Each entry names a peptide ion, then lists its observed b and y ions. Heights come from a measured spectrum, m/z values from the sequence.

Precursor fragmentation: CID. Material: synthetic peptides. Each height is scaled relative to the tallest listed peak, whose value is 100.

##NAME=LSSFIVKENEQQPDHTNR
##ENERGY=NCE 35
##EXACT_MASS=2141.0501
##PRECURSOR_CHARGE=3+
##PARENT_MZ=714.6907
- 739.348 (100) (y6)
- 797.882 (74) (y13^2+)
- 854.424 (57) (y14^2+)
- 702.362 (51) (b12^2+)
- 971.474 (50) (y16^2+)
- 748.348 (39) (y12^2+)
- 642.295 (38) (y5)
- 684.300 (38) (y11^2+)
- 927.958 (30) (y15^2+)
- 527.268 (26) (y4)
- 1014.990 (24) (y17^2+)
- 647.376 (17) (b6)
- 876.931 (16) (b15^2+)
- 638.333 (15) (b11^2+)
- 370.178 (14) (y6^2+)
- 548.308 (12) (b5)
- 867.407 (11) (y7)
- 904.514 (11) (b8)
- 1147.599 (11) (b10)
- 498.236 (10) (y8^2+)
- 390.210 (9) (y3)
- 619.779 (9) (y10^2+)
- 435.224 (7) (b4)
- 984.477 (6) (b17^2+)
- 1403.717 (6) (b12)
- 509.782 (5) (b9^2+)
- 562.758 (4) (y9^2+)
- 775.471 (4) (b7)
- 995.465 (4) (y8)
- 1018.557 (4) (b9)
- 1275.658 (4) (b11)
- 289.162 (3) (y2)
- 574.303 (3) (b10^2+)
- 808.402 (3) (b14^2+)
- 264.138 (2) (y4^2+)
- 288.155 (2) (b3)
- 434.207 (2) (y7^2+)
- 452.761 (2) (b8^2+)
- 750.888 (2) (b13^2+)
- 1238.551 (2) (y10)
- 321.651 (1) (y5^2+)
- 388.239 (1) (b7^2+)
- 1367.594 (1) (y11)
- 1615.796 (1) (b14)

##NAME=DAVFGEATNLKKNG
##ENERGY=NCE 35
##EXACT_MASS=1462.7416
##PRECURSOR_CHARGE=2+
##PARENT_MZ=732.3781
- 589.812 (100) (y11^2+)
- 674.865 (65) (y13^2+)
- 694.862 (63) (b13^2+)
- 639.346 (60) (y12^2+)
- 1031.548 (53) (y10)
- 1178.616 (38) (y11)
- 845.484 (35) (y8)
- 774.447 (30) (y7)
- 1018.484 (28) (b10)
- 673.399 (23) (y6)
- 286.140 (22) (b3)
- 446.272 (19) (y4)
- 690.309 (19) (b7)
- 318.177 (17) (y3)
- 516.278 (16) (y10^2+)
- 619.272 (14) (b6)
- 974.527 (14) (y9)
- 559.356 (13) (y5)
- 637.841 (10) (b12^2+)
- 1274.674 (9) (b12)
- 791.357 (8) (b8)
- 487.767 (7) (y9^2+)
- 1146.579 (7) (b11)
- 433.208 (6) (b4)
- 423.246 (5) (y8^2+)
- 490.230 (5) (b5)
- 573.793 (3) (b11^2+)
- 905.400 (3) (b9)
- 387.727 (2) (y7^2+)
- 1277.685 (1) (y12)

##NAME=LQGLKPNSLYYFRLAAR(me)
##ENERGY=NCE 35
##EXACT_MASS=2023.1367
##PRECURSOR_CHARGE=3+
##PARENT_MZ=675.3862
- 892.004 (100) (y15^2+)
- 742.904 (80) (y12^2+)
- 806.952 (21) (y13^2+)
- 637.403 (12) (b6)
- 299.171 (10) (b3)
- 863.494 (6) (y14^2+)
- 242.150 (4) (b2)
- 882.993 (4) (b15^2+)
- 918.512 (4) (b16^2+)
- 412.255 (3) (b4)
- 540.350 (2) (b5)
- 694.378 (2) (y11^2+)
- 956.034 (2) (y16^2+)
- 300.701 (1) (y5^2+)
- 444.293 (1) (y4)
- 537.298 (1) (y8^2+)
- 639.348 (1) (b11^2+)
- 790.933 (1) (b13^2+)

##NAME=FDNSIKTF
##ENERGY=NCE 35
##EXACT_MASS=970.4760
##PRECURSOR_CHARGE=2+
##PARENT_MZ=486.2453
- 403.706 (100) (b7^2+)
- 806.404 (70) (b7)
- 709.388 (68) (y6)
- 263.103 (64) (b2)
- 166.086 (56) (y1)
- 395.229 (47) (y3)
- 464.178 (43) (b4)
- 267.134 (31) (y2)
- 595.345 (27) (y5)
- 412.711 (26) (y7^2+)
- 577.262 (24) (b5)
- 508.313 (22) (y4)
- 824.415 (22) (y7)
- 377.146 (11) (b3)
- 705.357 (11) (b6)
- 355.198 (7) (y6^2+)
- 353.182 (5) (b6^2+)
- 298.176 (3) (y5^2+)

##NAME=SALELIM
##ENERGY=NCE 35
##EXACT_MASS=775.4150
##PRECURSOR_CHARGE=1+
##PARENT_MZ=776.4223
- 627.371 (100) (b6)
- 514.287 (36) (b5)
- 401.203 (4) (b4)
- 505.269 (1) (y4)
- 618.353 (1) (y5)

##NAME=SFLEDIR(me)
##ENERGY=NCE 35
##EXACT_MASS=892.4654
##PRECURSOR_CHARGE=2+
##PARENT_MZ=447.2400
- 659.372 (100) (y5)
- 235.108 (45) (b2)
- 546.288 (35) (y4)
- 348.192 (18) (b3)
- 302.219 (15) (y2)
- 330.190 (14) (y5^2+)
- 417.246 (12) (y3)
- 592.261 (8) (b5)
- 477.234 (7) (b4)
- 403.724 (4) (y6^2+)
- 189.135 (3) (y1)
- 705.345 (2) (b6)

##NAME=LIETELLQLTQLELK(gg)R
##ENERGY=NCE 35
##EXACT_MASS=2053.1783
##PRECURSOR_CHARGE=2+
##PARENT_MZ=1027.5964
- 1001.574 (100) (y7)
- 1242.716 (81) (y9)
- 659.383 (61) (y4)
- 1114.658 (54) (y8)
- 772.468 (47) (y5)
- 900.526 (42) (y6)
- 971.054 (42) (y15^2+)
- 1355.801 (33) (y10)
- 812.476 (30) (b7)
- 699.392 (29) (b6)
- 530.341 (25) (y3)
- 1053.619 (25) (b9)
- 1395.809 (23) (b12)
- 940.535 (22) (b8)
- 1154.667 (18) (b10)
- 586.308 (16) (b5)
- 849.991 (16) (y13^2+)
- 914.512 (15) (y14^2+)
- 1282.725 (14) (b11)
- 417.257 (12) (y2)
- 1637.936 (12) (b14)
- 1524.852 (11) (b13)
- 1880.074 (11) (b15)
- 734.946 (8) (y11^2+)
- 1468.885 (8) (y11)
- 799.467 (7) (y12^2+)
- 356.218 (6) (b3)
- 678.404 (6) (y10^2+)
- 557.833 (5) (y8^2+)
- 457.266 (4) (b4)
- 1597.927 (4) (y12)
- 621.862 (2) (y9^2+)

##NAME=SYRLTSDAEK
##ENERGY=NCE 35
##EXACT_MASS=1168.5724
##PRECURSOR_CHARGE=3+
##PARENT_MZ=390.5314
- 460.246 (100) (y8^2+)
- 549.251 (68) (y5)
- 311.171 (40) (b5^2+)
- 462.219 (25) (y4)
- 541.777 (23) (y9^2+)
- 347.193 (20) (y3)
- 275.129 (16) (y5^2+)
- 520.288 (14) (b4)
- 354.687 (12) (b6^2+)
- 621.336 (12) (b5)
- 251.103 (11) (b2)
- 412.201 (9) (b7^2+)
- 650.299 (9) (y6)
- 407.204 (7) (b3)
- 325.653 (6) (y6^2+)
- 147.113 (5) (y1)
- 382.195 (5) (y7^2+)
- 231.613 (4) (y4^2+)
- 260.648 (4) (b4^2+)
- 276.155 (4) (y2)
- 512.241 (3) (b9^2+)
- 204.106 (2) (b3^2+)
- 447.719 (2) (b8^2+)
- 708.367 (2) (b6)

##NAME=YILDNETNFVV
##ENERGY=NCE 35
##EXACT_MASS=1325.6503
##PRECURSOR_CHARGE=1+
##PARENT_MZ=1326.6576
- 1209.579 (100) (b10)
- 1110.510 (69) (b9)
- 963.442 (15) (b8)
- 748.351 (10) (b6)
- 849.399 (7) (b7)
- 1050.510 (7) (y9)
- 822.399 (5) (y7)
- 619.309 (4) (b5)
- 505.266 (3) (b4)
- 937.426 (3) (y8)
- 1163.594 (2) (y10)

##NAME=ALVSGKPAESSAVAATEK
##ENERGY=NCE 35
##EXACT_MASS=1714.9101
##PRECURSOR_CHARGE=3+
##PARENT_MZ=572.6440
- 766.402 (100) (y16^2+)
- 716.868 (59) (y15^2+)
- 618.346 (26) (y6)
- 519.277 (18) (y5)
- 673.352 (18) (y14^2+)
- 549.793 (14) (b12^2+)
- 634.846 (14) (b14^2+)
- 448.240 (12) (y4)
- 599.327 (12) (b13^2+)
- 689.383 (10) (y7)
- 284.197 (9) (b3)
- 185.128 (8) (b2)
- 670.364 (7) (b15^2+)
- 377.203 (5) (y3)
- 514.275 (5) (b11^2+)
- 776.415 (5) (y8)
- 371.229 (4) (b4)
- 432.227 (4) (y9^2+)
- 853.478 (4) (b9)
- 496.748 (3) (y10^2+)
- 556.345 (3) (b6)
- 388.711 (2) (y8^2+)
- 427.243 (2) (b9^2+)
- 470.759 (2) (b10^2+)
- 532.267 (2) (y11^2+)
- 720.888 (2) (b16^2+)
- 863.447 (2) (y9)
- 345.195 (1) (y7^2+)
- 428.250 (1) (b5)
- 644.841 (1) (y13^2+)
- 785.410 (1) (b17^2+)
- 1098.579 (1) (b12)

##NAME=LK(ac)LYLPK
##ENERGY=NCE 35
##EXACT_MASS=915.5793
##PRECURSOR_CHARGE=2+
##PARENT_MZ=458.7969
- 633.397 (100) (y5)
- 284.197 (42) (b2)
- 244.166 (25) (y2)
- 520.313 (19) (y4)
- 673.428 (18) (b5)
- 397.281 (13) (b3)
- 402.255 (12) (y6^2+)
- 560.344 (11) (b4)
- 803.503 (11) (y6)
- 357.250 (10) (y3)
- 770.481 (4) (b6)
- 147.113 (2) (y1)
- 337.218 (2) (b5^2+)

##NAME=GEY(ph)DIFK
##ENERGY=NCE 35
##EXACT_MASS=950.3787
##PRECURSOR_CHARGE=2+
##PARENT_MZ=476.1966
- 765.322 (100) (y5)
- 447.686 (44) (y6^2+)
- 545.128 (30) (b4)
- 407.265 (22) (y3)
- 294.181 (21) (y2)
- 805.280 (20) (b6)
- 187.071 (16) (b2)
- 430.101 (15) (b3)
- 658.212 (13) (b5)
- 522.292 (12) (y4)
- 261.650 (9) (y4^2+)
- 147.113 (8) (y1)
- 383.165 (2) (y5^2+)